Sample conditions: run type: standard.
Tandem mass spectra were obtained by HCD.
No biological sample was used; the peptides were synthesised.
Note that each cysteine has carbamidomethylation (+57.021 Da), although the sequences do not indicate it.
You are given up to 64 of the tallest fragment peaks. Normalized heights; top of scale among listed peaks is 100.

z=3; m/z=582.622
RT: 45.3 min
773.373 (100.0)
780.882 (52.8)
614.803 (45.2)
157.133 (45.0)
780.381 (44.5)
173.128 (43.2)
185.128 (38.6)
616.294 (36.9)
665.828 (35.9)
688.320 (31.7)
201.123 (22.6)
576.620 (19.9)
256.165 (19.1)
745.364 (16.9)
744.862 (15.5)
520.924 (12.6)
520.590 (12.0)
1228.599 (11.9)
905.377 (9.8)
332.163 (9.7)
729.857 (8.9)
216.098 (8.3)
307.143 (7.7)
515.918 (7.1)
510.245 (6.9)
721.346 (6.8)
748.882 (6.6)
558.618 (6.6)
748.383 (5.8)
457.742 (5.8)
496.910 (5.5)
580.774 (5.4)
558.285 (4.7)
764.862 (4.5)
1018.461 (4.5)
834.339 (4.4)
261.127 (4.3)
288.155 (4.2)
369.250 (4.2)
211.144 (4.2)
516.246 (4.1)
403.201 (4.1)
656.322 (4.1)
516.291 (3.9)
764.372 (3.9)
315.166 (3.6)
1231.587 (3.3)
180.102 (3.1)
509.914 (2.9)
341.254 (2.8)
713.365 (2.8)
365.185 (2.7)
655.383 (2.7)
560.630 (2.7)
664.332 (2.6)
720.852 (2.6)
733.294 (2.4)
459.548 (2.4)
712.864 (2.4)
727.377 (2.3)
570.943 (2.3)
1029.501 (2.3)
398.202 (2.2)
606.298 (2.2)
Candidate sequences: {"SLSQVAMDLHEAVSMK": 0.99}
Mods: none
Share of listed intensity explained: 41%
Bonds covered: 9 of 15
Measured neutral mass: 1744.844 Da
Residues whose order the peaks leave open: S1-L2, L9-H10, E11-V13, S14-K16
Fragment ions: 173.128 (a2), 201.123 (b2), 261.127 (y2-NH3), 288.155 (b3), 315.166 (internal-SQV), 365.185 (y3), 398.202 (b4-H2O), 457.742 (y8^2), 515.918 (y14^3), 576.620 (precursor-H2O^3), 580.774 (y10^2), 616.294 (y11^2), 664.332 (y6), 665.828 (y12^2), 720.852 (y13-H2O^2), 721.346 (y13-NH3^2), 729.857 (y13^2), 764.372 (y14-H2O^2), 764.862 (y14-NH3^2), 773.373 (y14^2), 1029.501 (y9), 1231.587 (y11)